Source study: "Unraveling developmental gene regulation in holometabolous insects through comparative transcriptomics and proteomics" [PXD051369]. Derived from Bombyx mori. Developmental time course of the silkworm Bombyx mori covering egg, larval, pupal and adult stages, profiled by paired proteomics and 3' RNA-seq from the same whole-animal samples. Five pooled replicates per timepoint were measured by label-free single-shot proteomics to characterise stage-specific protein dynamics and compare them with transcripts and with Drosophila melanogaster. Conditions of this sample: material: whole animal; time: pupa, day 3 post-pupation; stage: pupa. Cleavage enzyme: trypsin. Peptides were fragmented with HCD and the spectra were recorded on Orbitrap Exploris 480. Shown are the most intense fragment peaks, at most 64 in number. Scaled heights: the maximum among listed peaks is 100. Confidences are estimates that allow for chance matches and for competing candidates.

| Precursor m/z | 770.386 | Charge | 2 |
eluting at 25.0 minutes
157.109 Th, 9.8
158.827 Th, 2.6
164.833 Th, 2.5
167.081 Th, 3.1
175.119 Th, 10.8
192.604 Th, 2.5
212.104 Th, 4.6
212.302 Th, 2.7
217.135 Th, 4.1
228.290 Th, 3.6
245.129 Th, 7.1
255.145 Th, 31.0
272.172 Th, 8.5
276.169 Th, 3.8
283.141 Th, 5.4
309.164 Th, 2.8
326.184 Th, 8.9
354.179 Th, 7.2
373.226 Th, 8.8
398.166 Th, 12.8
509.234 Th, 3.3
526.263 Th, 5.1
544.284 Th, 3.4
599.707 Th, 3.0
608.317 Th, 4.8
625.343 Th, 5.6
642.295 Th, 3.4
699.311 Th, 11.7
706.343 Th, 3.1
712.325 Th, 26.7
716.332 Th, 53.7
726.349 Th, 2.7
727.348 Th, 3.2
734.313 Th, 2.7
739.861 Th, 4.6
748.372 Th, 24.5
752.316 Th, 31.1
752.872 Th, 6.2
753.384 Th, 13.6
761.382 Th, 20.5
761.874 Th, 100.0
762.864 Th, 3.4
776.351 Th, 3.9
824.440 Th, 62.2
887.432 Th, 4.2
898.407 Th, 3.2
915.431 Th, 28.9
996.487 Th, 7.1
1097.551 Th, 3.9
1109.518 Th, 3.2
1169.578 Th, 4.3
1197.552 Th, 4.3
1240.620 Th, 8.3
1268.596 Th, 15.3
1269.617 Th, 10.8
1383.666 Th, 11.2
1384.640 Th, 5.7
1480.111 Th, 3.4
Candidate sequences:
* RGGTATGDAGAPGGAAPR: almost certain, 99%
Elemental formula: C61H102N24O23; Intensity explained: 66%; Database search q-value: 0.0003; Source protein: Proteasome subunit alpha type (A0A8R1WES0); Taxon: Bombyx mori; Residues whose order the peaks leave open: T4-T6, G7-D8, A9-A11, P12-A15
Peak identities:
157.109 y1-H2O
175.119 y1
212.104 internal PGG
255.145 y2-NH3
272.172 y2
283.141 internal GAPG
326.184 y3-NH3
354.179 internal PGGAA
544.284 b6
608.317 y7-NH3
625.343 y7
699.311 b8-NH3
716.332 b8
761.382 p-H2O++
761.874 p-NH3++
824.440 y10
887.432 a11
898.407 b11-NH3
915.431 b11
996.487 y12
1197.552 b15
1268.596 b16
1269.617 y15
1383.666 y17